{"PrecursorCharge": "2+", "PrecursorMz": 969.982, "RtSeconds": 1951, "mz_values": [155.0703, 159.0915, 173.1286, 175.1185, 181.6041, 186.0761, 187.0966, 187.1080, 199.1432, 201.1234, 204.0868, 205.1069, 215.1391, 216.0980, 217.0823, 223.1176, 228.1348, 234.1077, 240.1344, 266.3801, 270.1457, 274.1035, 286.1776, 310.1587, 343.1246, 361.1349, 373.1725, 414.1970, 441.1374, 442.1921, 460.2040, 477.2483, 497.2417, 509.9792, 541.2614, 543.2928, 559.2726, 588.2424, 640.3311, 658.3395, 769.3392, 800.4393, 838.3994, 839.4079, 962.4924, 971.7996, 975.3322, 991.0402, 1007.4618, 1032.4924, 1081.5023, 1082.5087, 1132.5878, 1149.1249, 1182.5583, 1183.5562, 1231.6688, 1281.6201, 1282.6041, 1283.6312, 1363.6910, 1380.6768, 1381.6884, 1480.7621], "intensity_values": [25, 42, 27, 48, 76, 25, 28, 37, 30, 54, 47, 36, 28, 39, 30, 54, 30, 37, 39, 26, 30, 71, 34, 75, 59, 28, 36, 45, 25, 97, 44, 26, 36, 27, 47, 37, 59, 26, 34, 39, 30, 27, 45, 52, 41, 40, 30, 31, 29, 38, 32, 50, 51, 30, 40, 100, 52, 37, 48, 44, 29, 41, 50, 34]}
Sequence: TGDSVVVVTGWKQGSGFTN
Certainty: 99%
Alternative assignments: none
PTMs: none
Chemical formula: C85H131N23O29
Monoisotopic mass: 1937.9483 Da
Cleavages seen: 9 of 18
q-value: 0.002
Source protein: Pyruvate kinase (Pyk, O62619)
Position in protein: 507-525
Taxon: Drosophila melanogaster
Stretches of unproven order: T1-D3, G10-W11, K12-F17, T18-N19
What each peak is: 159.09 [immonium W], 216.10 [y2-H2O], 217.08 [y2-NH3], 234.11 [y2], 274.10 [b3], 286.18 [int SVV], 343.12 [b4-H2O], 361.13 [b4], 442.19 [b5-H2O], 460.20 [b5], 541.26 [y10(2+)], 559.27 [b6], 640.33 [b7-H2O], 658.34 [b7], 838.40 [y8], 1007.46 [y9-NH3], 1081.50 [y10], 1182.56 [y11], 1281.62 [y12], 1380.68 [y13], 1381.69 [y13 isotope]

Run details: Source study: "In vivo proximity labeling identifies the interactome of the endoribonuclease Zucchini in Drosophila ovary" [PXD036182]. In terms of species, the sample is from Drosophila melanogaster. Sample conditions: material: ovary; genotype: transgenic Zucchini-TurboID; treatment: bait: Zucchini-TurboID; extract: streptavidin-enriched biotinylated peptides. Proteins were cut into peptides with trypsin. Fragmentation by HCD; spectra measured on Orbitrap Eclipse.